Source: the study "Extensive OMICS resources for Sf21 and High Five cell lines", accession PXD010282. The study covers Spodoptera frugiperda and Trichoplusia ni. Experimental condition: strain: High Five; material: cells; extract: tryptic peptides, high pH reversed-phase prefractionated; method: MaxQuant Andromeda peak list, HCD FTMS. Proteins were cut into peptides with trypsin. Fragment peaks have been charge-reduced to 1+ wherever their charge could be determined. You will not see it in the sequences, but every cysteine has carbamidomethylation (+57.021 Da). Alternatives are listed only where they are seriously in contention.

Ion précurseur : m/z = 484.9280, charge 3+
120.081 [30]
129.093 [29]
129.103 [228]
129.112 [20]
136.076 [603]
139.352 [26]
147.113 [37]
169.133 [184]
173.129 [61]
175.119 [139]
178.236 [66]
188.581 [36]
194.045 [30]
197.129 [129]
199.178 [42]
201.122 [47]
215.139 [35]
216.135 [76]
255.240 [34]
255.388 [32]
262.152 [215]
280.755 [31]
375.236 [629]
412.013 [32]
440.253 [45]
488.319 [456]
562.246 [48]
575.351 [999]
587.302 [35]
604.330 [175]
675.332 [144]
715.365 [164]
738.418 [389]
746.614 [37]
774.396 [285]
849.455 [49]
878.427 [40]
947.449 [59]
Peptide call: SKIEEQYSLLSR (almost certain, 99%)
Modifications: none | Molecular formula: C63H105N17O22 | Precursor mass error: +0.1 ppm | Explained intensity: 70% | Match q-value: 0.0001 | Measured neutral mass: 1451.762 Da | Residues the ladder does not order: S1-K2, I3-E5
Marked peaks:
* 575.351 = y5+
* 375.236 = y3+
* 136.076 = Imm-Y
* 488.319 = y4+
* 738.418 = y6+
* 262.152 = y2+
* 715.365 = b6+
* 175.119 = y1+
* 216.135 = b2+
* 173.129 = int SL-CO
* 947.449 = b8-H2O+
* 849.455 = y7-NH3+
* 201.122 = int SL
* 440.253 = b4-H2O+
* 878.427 = b7+
* 587.302 = b5+